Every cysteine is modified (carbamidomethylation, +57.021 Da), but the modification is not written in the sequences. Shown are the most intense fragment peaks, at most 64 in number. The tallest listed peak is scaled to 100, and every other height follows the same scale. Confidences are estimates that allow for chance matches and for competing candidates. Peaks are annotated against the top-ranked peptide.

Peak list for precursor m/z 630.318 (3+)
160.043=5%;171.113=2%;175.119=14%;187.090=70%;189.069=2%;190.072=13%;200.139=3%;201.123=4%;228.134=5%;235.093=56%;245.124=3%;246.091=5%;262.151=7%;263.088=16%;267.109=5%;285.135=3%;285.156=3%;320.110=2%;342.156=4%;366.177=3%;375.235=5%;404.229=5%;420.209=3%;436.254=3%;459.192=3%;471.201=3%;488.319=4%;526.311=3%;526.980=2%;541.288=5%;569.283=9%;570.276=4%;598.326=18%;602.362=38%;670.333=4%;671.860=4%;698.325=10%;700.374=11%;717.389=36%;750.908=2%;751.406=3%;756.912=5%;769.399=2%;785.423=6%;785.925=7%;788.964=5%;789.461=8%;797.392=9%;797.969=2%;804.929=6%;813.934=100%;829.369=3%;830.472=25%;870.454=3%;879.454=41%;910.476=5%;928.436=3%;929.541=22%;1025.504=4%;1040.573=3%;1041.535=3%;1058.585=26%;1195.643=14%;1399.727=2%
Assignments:
y1: 175.119
y2: 262.151
y3: 375.235
y4: 488.319
y5: 602.362
y6: 717.389
y7: 830.472
y8: 929.541
y9: 1058.585
y10: 1195.643
y10²⁺: 598.326
y11²⁺: 671.860
y12: 1399.727
y12²⁺: 700.374
y13²⁺: 756.912
y14²⁺: 785.423
y15²⁺: 813.934
y16²⁺: 879.454
b2: 263.088
b3: 320.110
y2-NH3: 245.124
y9-H2O: 1040.573
y15-H2O²⁺: 804.929
y16-H2O²⁺: 870.454
a2: 235.093
int(GL): 171.113
int(MG): 189.069
int(NL-CO): 200.139
int(IS): 201.123
int(NL): 228.134
int(MGG): 246.091
int(HE): 267.109
int(FH): 285.135
int(GGLG): 285.156
int(GFH): 342.156
int(HEV): 366.177
int(GFHE): 471.201
y14²⁺ isotope: 785.925
Sequence: MMGGLGFHEVLN[Deamidated]NLISR
Probability correct: 0.98
Could also be: none close
Molecular formula: C82H133N23O24S2 | Explained intensity: 73% | Backbone bonds with an ion: 16 of 16 | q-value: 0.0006 | Protein: Serine-protein kinase ATM (ATM, Q13315) | Protein positions: 2531-2547 | Neutral mass: 1887.932 Da

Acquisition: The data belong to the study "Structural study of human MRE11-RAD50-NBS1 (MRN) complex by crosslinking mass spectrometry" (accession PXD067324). Taxon: Homo sapiens. Sample conditions: material: purified recombinant MRN complex with ATM and DNA; strain: Expi293F (expression host); treatment: BS3 crosslinking with 80 bp dsDNA, ATP and ATM; extract: in-gel trypsin digest. Peptides were generated by digestion with trypsin. The mass spectrometer was Orbitrap Exploris 480. Multiply charged fragments may be listed at their singly charged m/z, since the data were charge-deconvoluted.